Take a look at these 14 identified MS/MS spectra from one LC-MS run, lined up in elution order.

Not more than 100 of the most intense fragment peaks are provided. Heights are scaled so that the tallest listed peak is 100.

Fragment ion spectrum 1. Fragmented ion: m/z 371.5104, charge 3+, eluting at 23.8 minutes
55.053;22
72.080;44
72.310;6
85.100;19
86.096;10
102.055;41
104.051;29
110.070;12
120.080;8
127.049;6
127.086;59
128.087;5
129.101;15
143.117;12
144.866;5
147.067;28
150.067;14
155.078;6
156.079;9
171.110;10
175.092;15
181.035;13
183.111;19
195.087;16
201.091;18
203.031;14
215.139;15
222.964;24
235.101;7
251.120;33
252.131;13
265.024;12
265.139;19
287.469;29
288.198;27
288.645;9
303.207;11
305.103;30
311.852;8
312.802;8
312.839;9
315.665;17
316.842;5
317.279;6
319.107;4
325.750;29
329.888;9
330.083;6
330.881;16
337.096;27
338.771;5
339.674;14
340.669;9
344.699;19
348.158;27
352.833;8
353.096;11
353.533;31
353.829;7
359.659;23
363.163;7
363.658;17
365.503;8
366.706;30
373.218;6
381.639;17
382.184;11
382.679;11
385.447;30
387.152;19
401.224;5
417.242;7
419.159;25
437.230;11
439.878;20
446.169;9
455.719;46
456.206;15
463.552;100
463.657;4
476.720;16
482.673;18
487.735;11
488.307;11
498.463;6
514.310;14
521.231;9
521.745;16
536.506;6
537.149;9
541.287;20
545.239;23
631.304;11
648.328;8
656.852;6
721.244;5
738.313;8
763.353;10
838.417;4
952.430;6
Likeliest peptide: AMFDTEDKR
Match confidence: 90%
Peak assignments:
- 648.328: y5
- 763.353: y6
- 382.184: y6++
- 455.719: y7++
- 521.231: y8++
- 265.139: y4-H2O++
- 631.304: y5-NH3
- 315.665: y5-H2O++
- 175.092: a2
- 365.503: prec-H2O+++
- 102.055: E immonium
- 104.051: M immonium
- 120.080: F immonium

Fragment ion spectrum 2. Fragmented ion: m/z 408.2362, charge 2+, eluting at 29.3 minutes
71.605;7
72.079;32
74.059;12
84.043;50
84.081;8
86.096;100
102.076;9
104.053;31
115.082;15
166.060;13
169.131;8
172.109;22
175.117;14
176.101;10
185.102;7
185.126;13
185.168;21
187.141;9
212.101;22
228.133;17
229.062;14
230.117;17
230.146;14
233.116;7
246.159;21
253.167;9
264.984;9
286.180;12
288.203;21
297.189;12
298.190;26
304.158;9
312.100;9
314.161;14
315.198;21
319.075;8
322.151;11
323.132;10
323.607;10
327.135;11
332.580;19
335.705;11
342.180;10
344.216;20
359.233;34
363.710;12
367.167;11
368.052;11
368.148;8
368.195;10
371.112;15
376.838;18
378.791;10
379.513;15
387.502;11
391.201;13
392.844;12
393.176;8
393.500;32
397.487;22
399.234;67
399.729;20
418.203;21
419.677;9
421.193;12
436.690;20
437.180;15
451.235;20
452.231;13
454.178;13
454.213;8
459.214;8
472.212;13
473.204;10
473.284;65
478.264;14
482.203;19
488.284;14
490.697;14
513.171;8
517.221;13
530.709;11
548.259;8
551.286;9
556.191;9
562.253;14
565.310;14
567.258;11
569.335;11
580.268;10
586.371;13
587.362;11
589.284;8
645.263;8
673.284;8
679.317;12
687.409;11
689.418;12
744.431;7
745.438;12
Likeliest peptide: AGTINLAR
Match confidence: 90%
Peak assignments:
- 175.117: y1
- 246.159: y2
- 473.284: y4
- 586.371: y5
- 687.409: y6
- 344.216: y6++
- 744.431: y7
- 230.117: b3
- 569.335: y5-NH3
- 363.710: y7-H2O++
- 212.101: b3-H2O
- 399.234: prec-H2O++
- 399.729: prec-NH3++
- 74.059: T immonium
- 86.096: L/I immonium

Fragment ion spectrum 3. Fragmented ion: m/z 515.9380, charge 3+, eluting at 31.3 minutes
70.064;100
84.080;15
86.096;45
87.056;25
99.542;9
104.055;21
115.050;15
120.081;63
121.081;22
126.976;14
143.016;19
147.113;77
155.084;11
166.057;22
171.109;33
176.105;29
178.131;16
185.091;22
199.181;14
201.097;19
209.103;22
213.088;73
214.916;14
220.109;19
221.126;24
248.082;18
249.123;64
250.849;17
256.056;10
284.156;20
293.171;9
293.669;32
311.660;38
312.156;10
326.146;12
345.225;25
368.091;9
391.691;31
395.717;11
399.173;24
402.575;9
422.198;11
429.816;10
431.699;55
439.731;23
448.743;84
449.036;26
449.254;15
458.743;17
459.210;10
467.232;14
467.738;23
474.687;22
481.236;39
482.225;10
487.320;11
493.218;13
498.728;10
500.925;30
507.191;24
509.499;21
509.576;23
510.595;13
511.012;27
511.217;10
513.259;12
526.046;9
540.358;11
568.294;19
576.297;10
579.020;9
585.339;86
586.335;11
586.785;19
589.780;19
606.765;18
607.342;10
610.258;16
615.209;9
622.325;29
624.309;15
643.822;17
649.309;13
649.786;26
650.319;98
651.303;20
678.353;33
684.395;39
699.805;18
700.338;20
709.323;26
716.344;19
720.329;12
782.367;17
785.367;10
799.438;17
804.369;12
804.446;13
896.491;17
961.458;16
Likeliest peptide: AGRPMHPDVPGGNLK
Match confidence: 99%
Peak assignments:
- 147.113: y1
- 585.339: y6
- 293.171: y6++
- 684.395: y7
- 799.438: y8
- 896.491: y9
- 448.743: y9++
- 513.259: b5
- 650.319: b6
- 431.699: b8++
- 961.458: b9
- 481.236: b9++
- 586.785: b12++
- 700.338: b14++
- 622.325: y12-H2O++
- 312.156: int PDV
- 326.146: int PGGN
- 70.064: P immonium
- 84.080: K-NH3 immonium
- 86.096: L/I immonium
- 87.056: N immonium
- 104.055: M immonium

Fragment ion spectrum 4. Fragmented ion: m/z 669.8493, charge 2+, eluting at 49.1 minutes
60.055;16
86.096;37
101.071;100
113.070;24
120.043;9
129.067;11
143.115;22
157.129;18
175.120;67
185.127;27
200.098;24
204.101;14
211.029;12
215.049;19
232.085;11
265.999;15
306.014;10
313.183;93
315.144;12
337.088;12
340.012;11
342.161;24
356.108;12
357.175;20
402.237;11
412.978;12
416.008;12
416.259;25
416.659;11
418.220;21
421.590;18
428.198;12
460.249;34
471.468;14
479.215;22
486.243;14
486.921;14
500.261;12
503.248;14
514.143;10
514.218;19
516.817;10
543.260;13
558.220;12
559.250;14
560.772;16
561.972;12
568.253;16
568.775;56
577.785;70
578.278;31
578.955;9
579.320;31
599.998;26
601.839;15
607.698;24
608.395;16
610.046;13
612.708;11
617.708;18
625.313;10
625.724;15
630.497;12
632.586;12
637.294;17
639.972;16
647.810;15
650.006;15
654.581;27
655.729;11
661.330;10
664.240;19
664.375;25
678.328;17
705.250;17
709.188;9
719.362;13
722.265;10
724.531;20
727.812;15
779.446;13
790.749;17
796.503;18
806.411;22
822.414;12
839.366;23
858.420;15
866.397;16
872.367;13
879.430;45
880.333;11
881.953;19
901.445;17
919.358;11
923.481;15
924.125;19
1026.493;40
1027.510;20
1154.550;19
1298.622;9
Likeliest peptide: LAQFGNEYIQR
Match confidence: 99%
Peak assignments:
- 175.120: y1
- 416.259: y3
- 579.320: y4
- 822.414: y6
- 879.430: y7
- 1026.493: y8
- 1154.550: y9
- 577.785: y9++
- 185.127: b2
- 313.183: b3
- 460.249: b4
- 568.775: y9-H2O++
- 157.129: a2
- 661.330: prec-NH3++
- 86.096: L/I immonium
- 101.071: Q immonium

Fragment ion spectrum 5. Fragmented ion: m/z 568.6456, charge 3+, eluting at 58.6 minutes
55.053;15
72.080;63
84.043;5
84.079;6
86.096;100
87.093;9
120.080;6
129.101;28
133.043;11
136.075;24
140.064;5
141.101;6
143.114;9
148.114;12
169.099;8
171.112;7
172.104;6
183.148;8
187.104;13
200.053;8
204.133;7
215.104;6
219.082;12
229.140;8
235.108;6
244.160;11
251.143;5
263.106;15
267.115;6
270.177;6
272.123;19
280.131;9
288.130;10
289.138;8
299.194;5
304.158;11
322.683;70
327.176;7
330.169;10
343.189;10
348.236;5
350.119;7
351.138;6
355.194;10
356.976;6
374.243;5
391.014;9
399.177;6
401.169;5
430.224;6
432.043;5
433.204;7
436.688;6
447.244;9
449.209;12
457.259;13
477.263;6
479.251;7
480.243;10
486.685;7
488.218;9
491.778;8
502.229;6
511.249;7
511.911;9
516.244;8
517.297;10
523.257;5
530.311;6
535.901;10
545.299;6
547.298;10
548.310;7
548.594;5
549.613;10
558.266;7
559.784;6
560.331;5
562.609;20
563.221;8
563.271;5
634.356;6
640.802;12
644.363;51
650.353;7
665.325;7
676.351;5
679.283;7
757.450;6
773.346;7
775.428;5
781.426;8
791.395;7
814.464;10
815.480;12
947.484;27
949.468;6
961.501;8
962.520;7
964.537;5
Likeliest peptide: VKDAYVDVGLPAETVK
Match confidence: 90%
Peak assignments:
- 547.298: y5
- 644.363: y6
- 322.683: y6++
- 757.450: y7
- 814.464: y8
- 172.104: b3++
- 791.395: b7
- 947.484: b9
- 129.101: y1-H2O
- 330.169: b6-NH3++
- 272.123: int DVG
- 72.080: V immonium
- 84.043: E-H2O immonium
- 86.096: L/I immonium
- 136.075: Y immonium

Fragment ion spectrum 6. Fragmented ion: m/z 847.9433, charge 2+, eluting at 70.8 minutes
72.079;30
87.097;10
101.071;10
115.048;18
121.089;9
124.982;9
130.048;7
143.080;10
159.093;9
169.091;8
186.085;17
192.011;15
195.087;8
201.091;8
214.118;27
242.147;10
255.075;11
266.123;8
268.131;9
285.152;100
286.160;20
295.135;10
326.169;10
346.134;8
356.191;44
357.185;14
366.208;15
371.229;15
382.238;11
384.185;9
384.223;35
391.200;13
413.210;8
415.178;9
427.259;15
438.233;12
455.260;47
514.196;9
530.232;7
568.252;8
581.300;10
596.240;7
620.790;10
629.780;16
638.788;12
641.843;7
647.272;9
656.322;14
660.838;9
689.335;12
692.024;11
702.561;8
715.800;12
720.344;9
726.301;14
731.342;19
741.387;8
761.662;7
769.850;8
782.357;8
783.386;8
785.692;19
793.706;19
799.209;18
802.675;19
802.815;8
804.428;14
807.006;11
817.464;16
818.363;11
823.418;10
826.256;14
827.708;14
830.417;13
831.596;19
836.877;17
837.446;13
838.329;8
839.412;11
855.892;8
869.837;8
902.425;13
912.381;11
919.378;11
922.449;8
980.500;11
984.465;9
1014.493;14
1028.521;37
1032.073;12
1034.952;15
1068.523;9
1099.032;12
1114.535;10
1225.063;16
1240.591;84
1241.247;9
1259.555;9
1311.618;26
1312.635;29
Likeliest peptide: VNAVAPDPLSPWGTDR
Match confidence: 90%
Peak assignments:
- 391.200: y3
- 731.342: y6
- 1028.521: y9
- 1240.591: y11
- 620.790: y11++
- 1311.618: y12
- 656.322: y12++
- 741.387: y14++
- 214.118: b2
- 285.152: b3
- 384.223: b4
- 455.260: b5
- 268.131: b3-NH3
- 366.208: b4-H2O
- 438.233: b5-NH3
- 839.412: prec-NH3++
- 326.169: int DPL
- 356.191: int NAVA
- 72.079: V immonium
- 159.093: W immonium

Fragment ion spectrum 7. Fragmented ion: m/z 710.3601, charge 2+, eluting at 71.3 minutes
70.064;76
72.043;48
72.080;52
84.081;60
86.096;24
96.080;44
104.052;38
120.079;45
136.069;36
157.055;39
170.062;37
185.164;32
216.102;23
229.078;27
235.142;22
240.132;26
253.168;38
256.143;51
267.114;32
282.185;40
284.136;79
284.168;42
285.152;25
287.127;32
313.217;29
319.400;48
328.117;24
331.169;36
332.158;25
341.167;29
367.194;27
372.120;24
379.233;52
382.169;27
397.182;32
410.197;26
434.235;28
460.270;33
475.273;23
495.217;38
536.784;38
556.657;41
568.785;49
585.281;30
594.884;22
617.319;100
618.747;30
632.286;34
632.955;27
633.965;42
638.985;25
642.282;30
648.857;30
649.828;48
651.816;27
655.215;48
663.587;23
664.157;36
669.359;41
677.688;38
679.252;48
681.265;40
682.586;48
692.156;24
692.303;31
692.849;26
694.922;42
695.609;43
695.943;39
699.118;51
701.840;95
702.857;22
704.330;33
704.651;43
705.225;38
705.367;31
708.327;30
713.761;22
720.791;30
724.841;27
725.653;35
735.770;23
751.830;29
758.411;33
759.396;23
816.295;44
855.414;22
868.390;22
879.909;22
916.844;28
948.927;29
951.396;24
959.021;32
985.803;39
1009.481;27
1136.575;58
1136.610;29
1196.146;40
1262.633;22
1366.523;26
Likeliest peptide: WPPALFASQM[Oxidation]QK
Match confidence: 90%
Peak assignments:
- 708.327: y6
- 855.414: y7
- 1136.575: y10
- 568.785: y10++
- 617.319: y11++
- 284.136: b2
- 256.143: a2
- 701.840: prec-NH3++
- 70.064: P immonium
- 84.081: K-NH3 immonium
- 86.096: L/I immonium
- 104.052: M immonium
- 120.079: F immonium

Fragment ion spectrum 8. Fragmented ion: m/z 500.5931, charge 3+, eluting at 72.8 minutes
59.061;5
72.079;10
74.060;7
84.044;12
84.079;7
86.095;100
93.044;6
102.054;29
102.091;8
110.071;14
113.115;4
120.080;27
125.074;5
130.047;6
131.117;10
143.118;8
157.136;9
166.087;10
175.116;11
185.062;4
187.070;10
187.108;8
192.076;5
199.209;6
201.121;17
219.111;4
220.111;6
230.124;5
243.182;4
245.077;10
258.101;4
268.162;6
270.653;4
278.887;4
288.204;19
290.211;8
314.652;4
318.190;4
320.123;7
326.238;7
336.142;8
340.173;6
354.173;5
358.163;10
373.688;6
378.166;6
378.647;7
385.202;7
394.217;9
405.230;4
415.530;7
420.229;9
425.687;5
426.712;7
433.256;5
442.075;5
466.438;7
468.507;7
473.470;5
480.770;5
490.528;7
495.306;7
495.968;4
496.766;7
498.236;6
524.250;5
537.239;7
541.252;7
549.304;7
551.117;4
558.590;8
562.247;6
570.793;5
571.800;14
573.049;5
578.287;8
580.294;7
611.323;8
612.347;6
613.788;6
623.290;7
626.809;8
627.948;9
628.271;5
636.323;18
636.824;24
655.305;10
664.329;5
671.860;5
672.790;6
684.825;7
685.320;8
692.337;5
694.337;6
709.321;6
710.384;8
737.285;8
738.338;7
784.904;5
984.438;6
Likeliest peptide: LDEFADVVAHDLR
Match confidence: 99%
Peak assignments:
- 175.116: y1
- 288.204: y2
- 270.653: y4++
- 611.323: y5
- 710.384: y6
- 405.230: y7++
- 571.800: y10++
- 636.323: y11++
- 358.163: b3
- 684.825: y12-H2O++
- 685.320: y12-NH3++
- 201.121: a2
- 72.079: V immonium
- 84.044: E-H2O immonium
- 86.095: L/I immonium
- 102.054: E immonium
- 110.071: H immonium
- 120.080: F immonium
- 636.824: y11++ isotope

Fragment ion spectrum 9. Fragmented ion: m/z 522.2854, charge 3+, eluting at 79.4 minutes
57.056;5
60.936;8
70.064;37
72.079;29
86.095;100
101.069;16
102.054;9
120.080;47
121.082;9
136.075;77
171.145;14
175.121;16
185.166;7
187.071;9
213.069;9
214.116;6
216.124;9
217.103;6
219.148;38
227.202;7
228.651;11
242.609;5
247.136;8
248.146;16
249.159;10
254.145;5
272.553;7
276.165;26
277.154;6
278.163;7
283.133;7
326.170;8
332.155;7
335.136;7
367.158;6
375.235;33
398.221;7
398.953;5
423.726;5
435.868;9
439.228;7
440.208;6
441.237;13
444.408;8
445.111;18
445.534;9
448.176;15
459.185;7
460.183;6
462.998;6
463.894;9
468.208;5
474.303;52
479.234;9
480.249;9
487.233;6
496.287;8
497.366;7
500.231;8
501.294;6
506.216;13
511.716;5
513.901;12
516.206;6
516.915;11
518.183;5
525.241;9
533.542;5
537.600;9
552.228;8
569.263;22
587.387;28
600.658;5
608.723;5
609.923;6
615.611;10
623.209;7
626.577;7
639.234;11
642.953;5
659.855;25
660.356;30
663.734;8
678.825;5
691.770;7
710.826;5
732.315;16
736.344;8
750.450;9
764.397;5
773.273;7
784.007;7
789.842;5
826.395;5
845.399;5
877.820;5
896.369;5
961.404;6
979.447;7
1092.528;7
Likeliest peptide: FVPLDNEYLVVTR
Match confidence: 99%
Peak assignments:
- 175.121: y1
- 276.165: y2
- 375.235: y3
- 474.303: y4
- 587.387: y5
- 750.450: y6
- 659.855: y11++
- 228.651: y4-H2O++
- 219.148: a2
- 249.159: int YL-CO
- 277.154: int YL
- 326.170: int PLD
- 732.315: int PLDNEY
- 70.064: P immonium
- 72.079: V immonium
- 86.095: L/I immonium
- 102.054: E immonium
- 120.080: F immonium
- 136.075: Y immonium
- 121.082: F immonium isotope
- 660.356: y11++ isotope

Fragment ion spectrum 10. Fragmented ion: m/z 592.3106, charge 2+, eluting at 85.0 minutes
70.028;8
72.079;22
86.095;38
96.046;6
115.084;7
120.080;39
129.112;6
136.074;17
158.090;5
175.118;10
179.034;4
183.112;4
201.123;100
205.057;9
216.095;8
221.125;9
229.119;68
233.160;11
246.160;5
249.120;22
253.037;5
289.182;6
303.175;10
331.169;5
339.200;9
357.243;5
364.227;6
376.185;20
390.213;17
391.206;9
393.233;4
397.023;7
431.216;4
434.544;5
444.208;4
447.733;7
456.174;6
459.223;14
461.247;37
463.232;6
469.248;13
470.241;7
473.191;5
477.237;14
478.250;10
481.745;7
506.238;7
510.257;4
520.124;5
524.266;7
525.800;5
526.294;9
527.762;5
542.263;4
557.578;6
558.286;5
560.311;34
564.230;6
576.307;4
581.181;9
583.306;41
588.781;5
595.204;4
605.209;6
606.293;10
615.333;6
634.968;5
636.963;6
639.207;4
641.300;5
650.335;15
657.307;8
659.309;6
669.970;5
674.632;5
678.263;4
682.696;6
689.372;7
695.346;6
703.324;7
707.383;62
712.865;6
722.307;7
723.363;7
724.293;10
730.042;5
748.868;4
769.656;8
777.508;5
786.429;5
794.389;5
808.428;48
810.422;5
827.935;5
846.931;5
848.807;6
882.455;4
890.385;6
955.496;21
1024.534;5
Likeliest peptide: DLFTFVASGAR
Match confidence: 99%
Peak assignments:
- 175.118: y1
- 246.160: y2
- 303.175: y3
- 390.213: y4
- 461.247: y5
- 560.311: y6
- 707.383: y7
- 808.428: y8
- 955.496: y9
- 478.250: y9++
- 229.119: b2
- 376.185: b3
- 477.237: b4
- 723.363: b6
- 158.090: y1-NH3
- 689.372: y7-H2O
- 469.248: y9-H2O++
- 525.800: y10-H2O++
- 459.223: b4-H2O
- 606.293: b5-H2O
- 201.123: a2
- 583.306: prec-H2O++
- 216.095: int ASG
- 249.120: int FT
- 72.079: V immonium
- 86.095: L/I immonium
- 120.080: F immonium
- 129.112: R immonium

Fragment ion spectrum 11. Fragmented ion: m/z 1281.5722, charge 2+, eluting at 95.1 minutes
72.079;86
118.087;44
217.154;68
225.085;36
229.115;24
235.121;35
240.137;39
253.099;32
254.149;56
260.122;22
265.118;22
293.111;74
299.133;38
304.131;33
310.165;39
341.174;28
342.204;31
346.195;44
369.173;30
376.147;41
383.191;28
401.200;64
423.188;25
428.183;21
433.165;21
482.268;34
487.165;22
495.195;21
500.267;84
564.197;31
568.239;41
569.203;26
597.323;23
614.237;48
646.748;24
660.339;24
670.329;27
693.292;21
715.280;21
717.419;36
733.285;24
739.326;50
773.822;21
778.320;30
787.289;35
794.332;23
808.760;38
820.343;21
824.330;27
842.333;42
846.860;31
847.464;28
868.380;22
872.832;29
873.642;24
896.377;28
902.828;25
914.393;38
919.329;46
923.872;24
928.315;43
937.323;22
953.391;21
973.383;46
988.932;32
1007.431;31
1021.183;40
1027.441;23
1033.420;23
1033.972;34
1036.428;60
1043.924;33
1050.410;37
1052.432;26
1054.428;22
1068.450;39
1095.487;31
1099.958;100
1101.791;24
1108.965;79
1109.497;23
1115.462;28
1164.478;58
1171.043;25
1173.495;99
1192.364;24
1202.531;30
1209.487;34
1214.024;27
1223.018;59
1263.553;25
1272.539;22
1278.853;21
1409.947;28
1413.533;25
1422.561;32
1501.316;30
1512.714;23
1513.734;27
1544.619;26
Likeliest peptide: GTYEYYC[Carbamidomethyl]IPHEMNGMVGTIEVV
Match confidence: 99%
Peak assignments:
- 118.087: y1
- 217.154: y2
- 346.195: y3
- 847.464: y8
- 1512.714: y14
- 1202.531: y20++
- 614.237: b5
- 937.323: b7
- 1050.410: b8
- 1544.619: b12
- 923.872: b15++
- 973.383: b16++
- 1052.432: b18++
- 1108.965: b19++
- 1173.495: b20++
- 1223.018: b21++
- 304.131: b3-H2O
- 433.165: b4-H2O
- 919.329: b7-H2O
- 1043.924: b18-NH3++
- 1099.958: b19-H2O++
- 1164.478: b20-H2O++
- 1214.024: b21-H2O++
- 342.204: int IEV
- 401.200: int GTIE
- 487.165: int YYC[Carbamidomethyl]
- 72.079: V immonium

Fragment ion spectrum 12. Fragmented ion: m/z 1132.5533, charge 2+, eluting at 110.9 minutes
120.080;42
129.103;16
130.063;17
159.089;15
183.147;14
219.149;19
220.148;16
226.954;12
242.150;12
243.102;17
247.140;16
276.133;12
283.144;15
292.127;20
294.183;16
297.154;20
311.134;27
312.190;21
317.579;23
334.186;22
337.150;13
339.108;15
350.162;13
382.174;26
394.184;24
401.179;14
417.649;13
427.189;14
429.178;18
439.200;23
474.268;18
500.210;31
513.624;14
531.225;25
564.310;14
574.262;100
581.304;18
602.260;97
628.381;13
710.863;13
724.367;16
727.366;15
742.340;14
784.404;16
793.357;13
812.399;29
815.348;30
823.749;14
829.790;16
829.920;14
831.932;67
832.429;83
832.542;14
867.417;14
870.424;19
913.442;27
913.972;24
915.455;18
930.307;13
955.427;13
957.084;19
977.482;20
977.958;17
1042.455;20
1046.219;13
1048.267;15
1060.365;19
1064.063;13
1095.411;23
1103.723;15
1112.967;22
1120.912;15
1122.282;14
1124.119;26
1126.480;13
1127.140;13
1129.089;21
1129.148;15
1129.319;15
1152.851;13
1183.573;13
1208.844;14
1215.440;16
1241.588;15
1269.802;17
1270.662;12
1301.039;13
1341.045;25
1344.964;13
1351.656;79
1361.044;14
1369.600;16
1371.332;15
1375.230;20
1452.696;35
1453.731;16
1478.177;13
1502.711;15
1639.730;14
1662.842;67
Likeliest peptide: FYAGYPITPATNVMEYLTGR
Match confidence: 90%
Peak assignments:
- 1183.573: y10
- 1351.656: y12
- 1452.696: y13
- 1662.842: y15
- 831.932: y15++
- 977.482: y18++
- 311.134: b2
- 382.174: b3
- 439.200: b4
- 602.260: b5
- 812.399: b7
- 913.442: b8
- 283.144: a2
- 574.262: a5
- 784.404: a7
- 292.127: int YAG
- 312.190: int PIT
- 120.080: F immonium
- 832.429: y15++ isotope

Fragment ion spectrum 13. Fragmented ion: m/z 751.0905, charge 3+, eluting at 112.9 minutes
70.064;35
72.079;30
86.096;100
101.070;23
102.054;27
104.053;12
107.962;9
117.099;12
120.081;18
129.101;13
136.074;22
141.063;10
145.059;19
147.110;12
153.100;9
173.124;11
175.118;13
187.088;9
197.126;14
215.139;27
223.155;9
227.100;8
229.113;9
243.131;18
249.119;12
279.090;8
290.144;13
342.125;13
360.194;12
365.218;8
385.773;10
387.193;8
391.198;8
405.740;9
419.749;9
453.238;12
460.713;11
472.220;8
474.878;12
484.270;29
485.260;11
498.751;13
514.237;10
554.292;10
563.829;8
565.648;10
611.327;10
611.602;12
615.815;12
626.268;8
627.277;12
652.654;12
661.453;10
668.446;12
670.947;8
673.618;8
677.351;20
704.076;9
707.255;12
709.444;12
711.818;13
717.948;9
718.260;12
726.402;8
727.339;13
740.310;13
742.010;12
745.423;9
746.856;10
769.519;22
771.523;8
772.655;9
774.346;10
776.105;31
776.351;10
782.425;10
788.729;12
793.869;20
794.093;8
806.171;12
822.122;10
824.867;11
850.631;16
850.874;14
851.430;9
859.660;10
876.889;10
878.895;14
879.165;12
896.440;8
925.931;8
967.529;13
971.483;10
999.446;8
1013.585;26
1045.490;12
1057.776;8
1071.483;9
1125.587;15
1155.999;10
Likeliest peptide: SGRPLDVLEASLDEPVTVLLK
Match confidence: 90%
Peak assignments:
- 147.110: y1
- 769.519: y7
- 1013.585: y9
- 563.829: y10++
- 145.059: b2
- 419.749: b8++
- 967.529: b9
- 484.270: b9++
- 1125.587: b11
- 677.351: b13++
- 129.101: y1-H2O
- 554.292: b11-H2O++
- 611.327: b12-NH3++
- 745.423: prec-NH3+++
- 70.064: P immonium
- 72.079: V immonium
- 86.096: L/I immonium
- 102.054: E immonium

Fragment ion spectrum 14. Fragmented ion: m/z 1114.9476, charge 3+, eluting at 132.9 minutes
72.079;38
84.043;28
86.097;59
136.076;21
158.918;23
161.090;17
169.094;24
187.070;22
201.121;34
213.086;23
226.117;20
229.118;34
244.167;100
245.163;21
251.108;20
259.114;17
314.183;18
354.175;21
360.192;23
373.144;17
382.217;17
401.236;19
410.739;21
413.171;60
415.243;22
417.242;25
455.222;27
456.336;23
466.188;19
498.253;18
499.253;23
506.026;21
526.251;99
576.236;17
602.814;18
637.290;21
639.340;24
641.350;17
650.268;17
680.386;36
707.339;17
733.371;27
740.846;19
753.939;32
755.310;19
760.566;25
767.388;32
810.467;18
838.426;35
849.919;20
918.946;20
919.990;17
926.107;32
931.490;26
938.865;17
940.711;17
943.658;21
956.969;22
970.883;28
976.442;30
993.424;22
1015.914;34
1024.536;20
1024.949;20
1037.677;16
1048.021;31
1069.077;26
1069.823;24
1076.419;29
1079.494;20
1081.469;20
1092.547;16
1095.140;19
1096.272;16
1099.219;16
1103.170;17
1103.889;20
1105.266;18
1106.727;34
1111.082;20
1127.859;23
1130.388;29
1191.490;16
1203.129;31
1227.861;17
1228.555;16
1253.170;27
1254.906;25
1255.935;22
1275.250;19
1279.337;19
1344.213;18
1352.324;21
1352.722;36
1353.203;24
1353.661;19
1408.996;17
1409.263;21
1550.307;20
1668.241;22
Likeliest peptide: APDEIIQATVQEDVDVLGISILSGAHNTLVPK
Match confidence: 90%
Peak assignments:
- 244.167: y2
- 753.939: y15++
- 810.467: y16++
- 1253.170: y24++
- 1352.722: y26++
- 1409.263: y27++
- 169.094: b2
- 413.171: b4
- 526.251: b5
- 639.340: b6
- 767.388: b7
- 838.426: b8
- 1550.307: b30++
- 1344.213: y26-NH3++
- 498.253: a5
- 401.236: int SILS
- 72.079: V immonium
- 84.043: E-H2O immonium
- 86.097: L/I immonium

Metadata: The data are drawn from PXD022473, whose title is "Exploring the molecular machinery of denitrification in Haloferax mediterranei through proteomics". The specimen is from Haloferax mediterranei ATCC 33500. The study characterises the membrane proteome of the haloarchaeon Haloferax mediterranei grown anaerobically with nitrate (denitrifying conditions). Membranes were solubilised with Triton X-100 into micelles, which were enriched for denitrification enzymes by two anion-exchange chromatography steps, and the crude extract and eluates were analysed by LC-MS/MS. Conditions of this sample: strain: R-4 (ATCC 33500); material: membrane fraction (detergent micelles); genotype: wild type; treatment: anaerobic with 50 mM nitrate (denitrifying); time: 6 days anaerobic incubation; medium: 20% salt water with 0.5% yeast extract; extract: Triton X-100 solubilised membrane proteins; method: reversed-phase peptide LC, positive ESI QTOF, Auto MS/MS. The digest was prepared with trypsin. The data were collected using CID fragmentation.